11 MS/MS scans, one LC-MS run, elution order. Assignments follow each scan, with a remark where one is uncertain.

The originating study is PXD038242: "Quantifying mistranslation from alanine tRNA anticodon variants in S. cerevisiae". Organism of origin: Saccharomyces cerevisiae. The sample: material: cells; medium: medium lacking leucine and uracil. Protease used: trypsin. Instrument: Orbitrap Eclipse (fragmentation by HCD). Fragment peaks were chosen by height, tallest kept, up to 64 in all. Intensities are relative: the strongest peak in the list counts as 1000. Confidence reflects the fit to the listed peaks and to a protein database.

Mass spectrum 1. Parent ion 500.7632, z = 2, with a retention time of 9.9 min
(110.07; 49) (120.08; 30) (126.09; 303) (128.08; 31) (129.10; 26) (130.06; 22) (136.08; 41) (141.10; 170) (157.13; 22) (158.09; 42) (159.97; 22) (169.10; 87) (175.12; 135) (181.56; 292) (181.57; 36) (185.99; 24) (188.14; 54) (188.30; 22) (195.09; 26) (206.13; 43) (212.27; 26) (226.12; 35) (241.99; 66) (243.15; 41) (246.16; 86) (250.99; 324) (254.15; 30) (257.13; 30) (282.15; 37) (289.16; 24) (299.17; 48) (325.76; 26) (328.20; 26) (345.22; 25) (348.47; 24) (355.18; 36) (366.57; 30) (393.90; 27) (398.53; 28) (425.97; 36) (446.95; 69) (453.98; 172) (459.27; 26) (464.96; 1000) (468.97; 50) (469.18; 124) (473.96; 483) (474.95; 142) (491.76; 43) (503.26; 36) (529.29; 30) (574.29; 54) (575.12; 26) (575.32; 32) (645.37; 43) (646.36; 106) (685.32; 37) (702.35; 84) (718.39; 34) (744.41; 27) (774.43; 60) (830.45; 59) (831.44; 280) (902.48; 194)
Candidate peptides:
1) [+42.0106]-QKQAAADAR, weak
2) QK[+42.0106]QAAADAR, very weak
Localization is not certain.
Assigned peaks for the first candidate:
175.12 → y1
246.16 → y2
702.35 → y7
830.45 → y8
574.29 → y6
299.17 → b2
491.76 → parent-H2O 2+
158.09 → y1-NH3
282.15 → b2-NH3
503.26 → y5

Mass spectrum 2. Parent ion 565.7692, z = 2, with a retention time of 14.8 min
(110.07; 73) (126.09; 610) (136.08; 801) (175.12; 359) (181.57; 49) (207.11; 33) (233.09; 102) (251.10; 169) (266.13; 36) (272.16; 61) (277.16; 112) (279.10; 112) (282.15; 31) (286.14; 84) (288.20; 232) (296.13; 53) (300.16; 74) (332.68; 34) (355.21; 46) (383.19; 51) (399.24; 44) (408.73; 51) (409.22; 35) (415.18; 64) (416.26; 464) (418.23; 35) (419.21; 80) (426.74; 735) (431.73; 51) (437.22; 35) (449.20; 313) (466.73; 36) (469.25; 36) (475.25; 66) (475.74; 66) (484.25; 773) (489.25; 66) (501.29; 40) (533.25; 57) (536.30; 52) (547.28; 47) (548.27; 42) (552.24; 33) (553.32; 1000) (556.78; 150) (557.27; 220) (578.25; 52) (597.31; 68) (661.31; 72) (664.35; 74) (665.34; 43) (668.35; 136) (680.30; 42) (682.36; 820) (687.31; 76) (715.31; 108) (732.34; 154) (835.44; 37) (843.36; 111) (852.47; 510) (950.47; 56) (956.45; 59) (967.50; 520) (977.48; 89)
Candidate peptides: unknown

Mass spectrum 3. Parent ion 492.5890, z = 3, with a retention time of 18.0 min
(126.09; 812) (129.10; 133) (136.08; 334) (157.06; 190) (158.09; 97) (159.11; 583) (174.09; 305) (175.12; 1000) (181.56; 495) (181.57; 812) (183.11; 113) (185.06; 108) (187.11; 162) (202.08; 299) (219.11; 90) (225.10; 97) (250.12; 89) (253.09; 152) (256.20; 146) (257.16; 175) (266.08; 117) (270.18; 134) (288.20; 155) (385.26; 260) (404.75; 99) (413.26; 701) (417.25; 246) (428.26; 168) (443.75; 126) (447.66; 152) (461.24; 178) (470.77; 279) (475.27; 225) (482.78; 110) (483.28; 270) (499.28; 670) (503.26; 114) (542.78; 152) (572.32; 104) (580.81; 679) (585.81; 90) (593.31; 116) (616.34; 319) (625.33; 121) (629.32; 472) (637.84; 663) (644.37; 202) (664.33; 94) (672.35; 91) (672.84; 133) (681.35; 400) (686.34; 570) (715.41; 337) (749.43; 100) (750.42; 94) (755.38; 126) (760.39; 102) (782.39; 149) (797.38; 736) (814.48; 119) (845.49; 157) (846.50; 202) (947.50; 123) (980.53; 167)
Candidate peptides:
1) NSNYGDNK[+42.0106]RPLR, strong
Molecular formula: C61H98N22O21
Backbone bonds with an ion: 9 of 11
Assigned peaks:
175.12 → y1
126.09 → immonium K(ac)-NH3
413.26 → y6 2+
580.81 → y9 2+
499.28 → y8 2+
637.84 → y10 2+
629.32 → y10-NH3 2+
681.35 → y11 2+
136.08 → immonium Y
174.09 → a2
202.08 → b2
470.77 → y7 2+
385.26 → y3
980.53 → y8-NH3
288.20 → y2
672.84 → y11-NH3 2+
185.06 → b2-NH3
404.75 → y6-NH3 2+
158.09 → y1-NH3
672.35 → y11-H2O 2+

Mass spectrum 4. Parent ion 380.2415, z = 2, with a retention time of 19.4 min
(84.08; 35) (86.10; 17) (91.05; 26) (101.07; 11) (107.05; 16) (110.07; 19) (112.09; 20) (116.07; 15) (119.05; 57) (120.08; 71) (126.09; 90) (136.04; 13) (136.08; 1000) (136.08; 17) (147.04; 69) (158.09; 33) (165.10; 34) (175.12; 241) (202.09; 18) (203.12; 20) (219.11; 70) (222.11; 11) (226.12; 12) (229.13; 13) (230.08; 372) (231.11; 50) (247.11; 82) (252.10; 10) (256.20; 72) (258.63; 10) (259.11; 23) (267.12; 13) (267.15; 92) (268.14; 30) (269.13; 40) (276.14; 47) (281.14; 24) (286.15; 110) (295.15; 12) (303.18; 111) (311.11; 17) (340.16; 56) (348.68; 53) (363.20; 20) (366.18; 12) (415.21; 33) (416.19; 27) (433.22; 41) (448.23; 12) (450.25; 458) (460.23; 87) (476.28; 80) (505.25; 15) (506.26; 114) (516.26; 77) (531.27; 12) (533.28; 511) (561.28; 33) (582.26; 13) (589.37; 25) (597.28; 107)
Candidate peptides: not identified

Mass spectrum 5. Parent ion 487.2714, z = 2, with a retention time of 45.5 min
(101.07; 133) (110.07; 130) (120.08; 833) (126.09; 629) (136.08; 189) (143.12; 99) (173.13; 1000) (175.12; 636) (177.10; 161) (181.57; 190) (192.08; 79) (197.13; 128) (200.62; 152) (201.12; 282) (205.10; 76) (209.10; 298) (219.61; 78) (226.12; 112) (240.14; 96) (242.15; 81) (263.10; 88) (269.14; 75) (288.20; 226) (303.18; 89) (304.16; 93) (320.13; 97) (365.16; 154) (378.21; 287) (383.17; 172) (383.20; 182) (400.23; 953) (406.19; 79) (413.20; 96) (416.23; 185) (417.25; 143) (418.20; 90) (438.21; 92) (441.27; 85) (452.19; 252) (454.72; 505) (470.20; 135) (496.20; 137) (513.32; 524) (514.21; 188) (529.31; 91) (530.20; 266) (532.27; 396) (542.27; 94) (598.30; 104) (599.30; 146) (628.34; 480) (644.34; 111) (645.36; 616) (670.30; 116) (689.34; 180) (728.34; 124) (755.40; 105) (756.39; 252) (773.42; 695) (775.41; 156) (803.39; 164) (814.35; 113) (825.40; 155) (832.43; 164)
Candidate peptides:
1) SLQLDELR, very strong
Molecular formula: C41H72N12O15
Backbone bonds with an ion: 6 of 7
Assigned peaks:
173.13 → a2
773.42 → y6
175.12 → y1
645.36 → y5
532.27 → y4
378.21 → y6-H2O 2+
201.12 → b2
756.39 → y6-NH3
288.20 → y2
417.25 → y3
101.07 → immonium Q
755.40 → y6-H2O

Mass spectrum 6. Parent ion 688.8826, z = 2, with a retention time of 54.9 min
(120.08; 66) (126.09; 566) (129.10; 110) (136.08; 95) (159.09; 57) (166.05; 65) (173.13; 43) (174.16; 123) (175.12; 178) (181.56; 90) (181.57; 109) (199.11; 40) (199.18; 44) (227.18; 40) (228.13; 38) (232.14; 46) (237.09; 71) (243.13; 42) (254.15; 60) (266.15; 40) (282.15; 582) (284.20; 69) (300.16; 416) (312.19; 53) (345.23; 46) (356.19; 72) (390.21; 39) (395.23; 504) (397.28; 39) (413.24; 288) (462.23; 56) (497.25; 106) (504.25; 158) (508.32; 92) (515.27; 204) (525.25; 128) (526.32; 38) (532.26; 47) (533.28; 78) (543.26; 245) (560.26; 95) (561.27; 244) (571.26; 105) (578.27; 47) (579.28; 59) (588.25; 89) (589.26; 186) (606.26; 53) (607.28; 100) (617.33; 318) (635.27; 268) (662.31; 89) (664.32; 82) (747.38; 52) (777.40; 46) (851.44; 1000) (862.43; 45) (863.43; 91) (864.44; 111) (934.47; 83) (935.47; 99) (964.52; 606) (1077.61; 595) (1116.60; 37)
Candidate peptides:
1) EK[+42.0106]LLYAINSGAR, strong
Molecular formula: C61H101N17O19
Backbone bonds with an ion: 7 of 11
Assigned peaks:
851.44 → y8
964.52 → y9
1077.61 → y10
282.15 → b2-H2O
126.09 → immonium K(ac)-NH3
395.23 → b3-H2O
300.16 → b2
617.33 → y6
413.24 → b3
175.12 → y1
504.25 → y5
136.08 → immonium Y
508.32 → b4-H2O
284.20 → internal-K[+42.0106]L
199.18 → internal-LL-CO
227.18 → internal-LL
397.28 → internal-K[+42.0106]LL
390.21 → y4
526.32 → b4
228.13 → internal-IN

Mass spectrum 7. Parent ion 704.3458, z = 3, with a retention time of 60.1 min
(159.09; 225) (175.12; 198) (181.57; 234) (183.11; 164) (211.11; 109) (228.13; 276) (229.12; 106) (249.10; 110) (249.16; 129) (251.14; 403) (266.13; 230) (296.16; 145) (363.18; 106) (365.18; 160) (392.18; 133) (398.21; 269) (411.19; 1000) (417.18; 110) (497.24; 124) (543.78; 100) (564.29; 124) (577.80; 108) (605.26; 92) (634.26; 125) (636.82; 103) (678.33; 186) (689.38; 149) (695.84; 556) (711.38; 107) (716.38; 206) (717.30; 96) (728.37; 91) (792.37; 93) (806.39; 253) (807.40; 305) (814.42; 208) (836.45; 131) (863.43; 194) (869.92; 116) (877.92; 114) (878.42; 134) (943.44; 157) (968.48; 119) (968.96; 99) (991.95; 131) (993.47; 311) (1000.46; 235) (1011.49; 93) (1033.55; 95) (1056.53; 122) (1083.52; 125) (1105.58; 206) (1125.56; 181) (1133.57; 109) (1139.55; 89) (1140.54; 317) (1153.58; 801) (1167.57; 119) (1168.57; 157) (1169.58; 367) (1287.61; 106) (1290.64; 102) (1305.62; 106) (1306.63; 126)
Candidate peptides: unidentified

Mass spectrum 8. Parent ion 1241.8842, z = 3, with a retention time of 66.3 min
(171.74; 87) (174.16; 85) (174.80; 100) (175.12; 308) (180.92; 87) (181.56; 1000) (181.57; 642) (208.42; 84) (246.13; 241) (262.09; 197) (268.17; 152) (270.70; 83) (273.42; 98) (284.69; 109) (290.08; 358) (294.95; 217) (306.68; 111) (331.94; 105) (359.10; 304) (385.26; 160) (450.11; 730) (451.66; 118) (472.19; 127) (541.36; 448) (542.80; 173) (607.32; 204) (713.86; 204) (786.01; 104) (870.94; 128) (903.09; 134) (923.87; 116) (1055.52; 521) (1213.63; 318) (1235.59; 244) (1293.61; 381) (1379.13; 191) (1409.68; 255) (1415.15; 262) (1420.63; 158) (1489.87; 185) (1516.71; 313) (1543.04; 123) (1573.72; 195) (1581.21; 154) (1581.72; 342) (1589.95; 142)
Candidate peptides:
1) C[+57.0215]EC[+57.0215]IEGFAGDDC[+57.0215]SLPLC[+57.0215]GGLSPDESGNK[+42.0106]DRPIR, strong
Molecular formula: C151H239N45O57S4
Backbone bonds with an ion: 12 of 32
Assigned peaks:
450.11 → b3
1055.52 → y19 2+
541.36 → y4
290.08 → b2
1581.72 → y29 2+ 13C
1213.63 → y10
1516.71 → y28 2+
175.12 → y1
1235.59 → y22 2+
607.32 → y10 2+
262.09 → a2
1379.13 → y25 2+
542.80 → y9 2+
385.26 → y3
1581.21 → y29 2+

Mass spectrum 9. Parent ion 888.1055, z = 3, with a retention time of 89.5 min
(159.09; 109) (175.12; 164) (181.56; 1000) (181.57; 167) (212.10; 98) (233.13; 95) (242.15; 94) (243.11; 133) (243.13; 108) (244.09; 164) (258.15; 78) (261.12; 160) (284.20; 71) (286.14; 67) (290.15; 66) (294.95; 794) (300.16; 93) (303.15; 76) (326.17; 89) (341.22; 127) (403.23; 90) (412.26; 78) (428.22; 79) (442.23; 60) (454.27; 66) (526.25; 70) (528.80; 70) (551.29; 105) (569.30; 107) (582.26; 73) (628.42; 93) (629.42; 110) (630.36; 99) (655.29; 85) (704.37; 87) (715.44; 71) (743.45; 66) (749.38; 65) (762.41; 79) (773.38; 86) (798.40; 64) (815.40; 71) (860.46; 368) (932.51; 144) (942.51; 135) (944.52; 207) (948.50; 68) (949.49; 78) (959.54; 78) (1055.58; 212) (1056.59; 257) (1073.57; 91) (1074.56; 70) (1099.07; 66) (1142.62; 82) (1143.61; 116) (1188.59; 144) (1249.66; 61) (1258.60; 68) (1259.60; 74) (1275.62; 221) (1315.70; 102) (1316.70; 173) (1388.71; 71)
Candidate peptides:
1) K[+42.0106]DGVIESTIEC[+57.0215]LSDESNLNIIDR, very strong
Molecular formula: C110H184N30O44S
Backbone bonds with an ion: 12 of 22
Assigned peaks:
1275.62 → y11
944.52 → y8
175.12 → y1
1188.59 → y10
630.36 → y5
1073.57 → y9
403.23 → y3
428.22 → b8-NH3 2+
258.15 → a2
1259.60 → y11-NH3 13C
1388.71 → y12
1258.60 → y11-NH3
286.14 → b2
743.45 → y6
290.15 → y2
442.23 → b4

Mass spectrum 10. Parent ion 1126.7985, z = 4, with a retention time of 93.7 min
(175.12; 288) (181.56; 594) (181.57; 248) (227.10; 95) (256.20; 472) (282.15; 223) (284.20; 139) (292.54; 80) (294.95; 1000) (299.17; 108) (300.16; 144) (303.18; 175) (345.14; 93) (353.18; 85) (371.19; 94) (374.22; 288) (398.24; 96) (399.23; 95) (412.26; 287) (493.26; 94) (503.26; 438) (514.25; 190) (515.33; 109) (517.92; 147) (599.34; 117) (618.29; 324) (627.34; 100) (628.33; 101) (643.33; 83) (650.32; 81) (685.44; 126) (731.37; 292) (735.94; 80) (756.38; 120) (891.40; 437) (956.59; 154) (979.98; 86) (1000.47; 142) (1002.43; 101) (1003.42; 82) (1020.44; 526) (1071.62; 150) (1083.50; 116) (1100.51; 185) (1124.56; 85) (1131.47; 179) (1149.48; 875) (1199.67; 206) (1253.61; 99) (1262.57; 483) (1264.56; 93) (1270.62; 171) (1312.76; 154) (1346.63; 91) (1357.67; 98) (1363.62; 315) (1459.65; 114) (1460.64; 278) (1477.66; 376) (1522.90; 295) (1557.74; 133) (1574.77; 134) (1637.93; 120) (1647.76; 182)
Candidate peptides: no peptide assigned

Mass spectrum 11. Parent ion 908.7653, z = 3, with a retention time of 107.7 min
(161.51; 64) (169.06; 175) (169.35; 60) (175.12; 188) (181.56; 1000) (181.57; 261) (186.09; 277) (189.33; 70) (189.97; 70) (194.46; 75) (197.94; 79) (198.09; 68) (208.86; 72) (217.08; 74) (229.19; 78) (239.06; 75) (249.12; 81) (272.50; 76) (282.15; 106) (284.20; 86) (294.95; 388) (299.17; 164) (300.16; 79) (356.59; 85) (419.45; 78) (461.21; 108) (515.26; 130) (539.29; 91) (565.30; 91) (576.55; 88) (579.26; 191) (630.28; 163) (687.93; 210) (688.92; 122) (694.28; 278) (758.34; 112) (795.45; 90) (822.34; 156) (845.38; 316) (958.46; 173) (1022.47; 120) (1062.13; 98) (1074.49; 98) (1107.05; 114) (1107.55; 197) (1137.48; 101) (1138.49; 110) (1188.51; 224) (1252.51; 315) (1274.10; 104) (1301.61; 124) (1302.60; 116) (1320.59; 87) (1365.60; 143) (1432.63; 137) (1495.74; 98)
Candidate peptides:
1) GQLTTVEGLLSEMIDDLSQDQEM[+15.9949]R, strong
Molecular formula: C111H186N30O45S2
Backbone bonds with an ion: 10 of 23
Assigned peaks:
845.38 → y7-CH4SO
1252.51 → y10
694.28 → y5
186.09 → b2
1188.51 → y10-CH4SO
579.26 → y4
175.12 → y1
169.06 → b2-NH3
958.46 → y8-CH4SO
299.17 → b3
630.28 → y5-CH4SO
822.34 → y6
1365.60 → y11
515.26 → y4-CH4SO
1022.47 → y8
758.34 → y6-CH4SO
1138.49 → y9 13C
461.21 → internal-LSEM
282.15 → b3-NH3
1137.48 → y9
284.20 → internal-GLL
300.16 → internal-EGL